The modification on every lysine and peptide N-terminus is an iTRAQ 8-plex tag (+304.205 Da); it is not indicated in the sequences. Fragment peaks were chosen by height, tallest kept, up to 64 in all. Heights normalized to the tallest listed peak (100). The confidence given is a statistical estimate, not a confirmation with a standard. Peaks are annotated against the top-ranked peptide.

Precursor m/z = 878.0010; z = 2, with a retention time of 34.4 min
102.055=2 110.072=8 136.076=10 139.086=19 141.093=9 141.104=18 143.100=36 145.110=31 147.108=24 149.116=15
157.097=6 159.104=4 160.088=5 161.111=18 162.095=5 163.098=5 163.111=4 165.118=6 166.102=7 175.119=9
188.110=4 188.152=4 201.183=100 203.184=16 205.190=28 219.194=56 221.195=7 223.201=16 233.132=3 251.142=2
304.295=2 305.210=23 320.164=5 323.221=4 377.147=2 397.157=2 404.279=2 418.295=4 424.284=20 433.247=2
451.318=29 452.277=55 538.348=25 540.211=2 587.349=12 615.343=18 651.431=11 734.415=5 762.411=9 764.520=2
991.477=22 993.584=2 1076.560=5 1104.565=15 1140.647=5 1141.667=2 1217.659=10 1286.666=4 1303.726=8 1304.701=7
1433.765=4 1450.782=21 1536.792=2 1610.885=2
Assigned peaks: Y immonium at 136.08, whole tag at 305.21, int. FDN at 377.15, a_1 at 424.28, y_1 at 451.32, b_1 at 452.28, y_2 at 538.35, int. YFDN at 540.21, a_2 at 587.35, b_2 at 615.34, y_3 at 651.43, a_3 at 734.42, b_3 at 762.41, y_4 at 764.52, b_5 at 991.48, y_6 at 993.58, b_6 at 1104.57, y_7 at 1140.65, b_7 at 1217.66, b_8-H2O at 1286.67, y_8 at 1303.73, b_8 at 1304.70
ID: FYFDNLLSK
Conf.: 99%
Competing matches: n/a
Monoisotopic mass: 1753.9864 Da
Mass error: +0.6 ppm
Bond coverage: 7 of 8
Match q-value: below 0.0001
Order not shown by the fragments: D4-N5

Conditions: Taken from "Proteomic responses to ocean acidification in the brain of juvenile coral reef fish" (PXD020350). Origin (species): Acanthochromis polyacanthus. The sample: material: whole brain; time: juvenile, 5 weeks old; extract: protein, tryptic peptides, SCX fractionated; mixed channels: control and elevated CO2 (short-term, long-term, inter-generational) for sensitive and tolerant parental phenotypes. Protease for the digest: trypsin. What were the spectra measured on? Q Exactive HF.